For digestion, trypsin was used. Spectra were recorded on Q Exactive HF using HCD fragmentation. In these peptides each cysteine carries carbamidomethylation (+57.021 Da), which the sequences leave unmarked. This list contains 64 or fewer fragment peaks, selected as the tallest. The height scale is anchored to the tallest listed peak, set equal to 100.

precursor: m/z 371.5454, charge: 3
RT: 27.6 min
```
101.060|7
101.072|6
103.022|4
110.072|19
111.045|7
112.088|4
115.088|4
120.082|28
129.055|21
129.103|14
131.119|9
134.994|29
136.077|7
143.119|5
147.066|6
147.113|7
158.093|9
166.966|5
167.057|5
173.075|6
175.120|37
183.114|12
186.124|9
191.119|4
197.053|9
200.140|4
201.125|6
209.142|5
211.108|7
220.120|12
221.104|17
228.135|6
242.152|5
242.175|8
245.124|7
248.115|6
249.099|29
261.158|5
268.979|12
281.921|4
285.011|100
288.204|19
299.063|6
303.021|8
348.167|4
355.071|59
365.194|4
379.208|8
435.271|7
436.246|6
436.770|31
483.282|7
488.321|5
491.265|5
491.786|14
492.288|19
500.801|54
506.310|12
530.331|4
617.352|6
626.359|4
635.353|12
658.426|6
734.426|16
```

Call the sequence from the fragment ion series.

Taking the precursor at m/z 371.5454 with its charge of 3+, we get a neutral mass of 1111.614 Da.

In the y series, reading runs from the C-terminus and begins at water plus a proton (19.018):
y1 175.120: +156.102 = R
y2 288.204: +113.084 = L/I
y3 435.271: +147.067 = F
y4 506.310: +71.039 = A
y5 635.353: +129.043 = E
y6 734.426: +99.073 = V
Gap between the last y ion and the whole peptide (MH+): 378.20 = a stretch that the mass alone does not identify

b ladder, read from the N-terminal end, beginning with a proton (1.007):
b2 242.152: +241.145 = perhaps L/I + Q (order unknown)
b3 379.208: +137.056 = H

These steps get as far as [gap 241.145]HVEAFLR, leaving the gaps open. L is written for L/I.

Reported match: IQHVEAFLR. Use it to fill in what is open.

IQ weighs 241.143, for the gap of 241.145.
Whole peptide: calculated 1111.614 Da, measured 1111.614.

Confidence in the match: 99%
Matched peaks:
* 101.07 = imm. Q
* 110.07 = imm. H
* 112.09 = imm. R-NH3
* 120.08 = imm. F
* 158.09 = y1-NH3
* 175.12 = y1
* 242.15 = b2
* 288.20 = y2
* 365.19 = QHV internal
* 379.21 = b3
* 435.27 = y3
* 436.25 = y7++
* 491.27 = y8-H2O++
* 506.31 = y4
* 617.35 = y5-H2O
* 635.35 = y5
* 734.43 = y6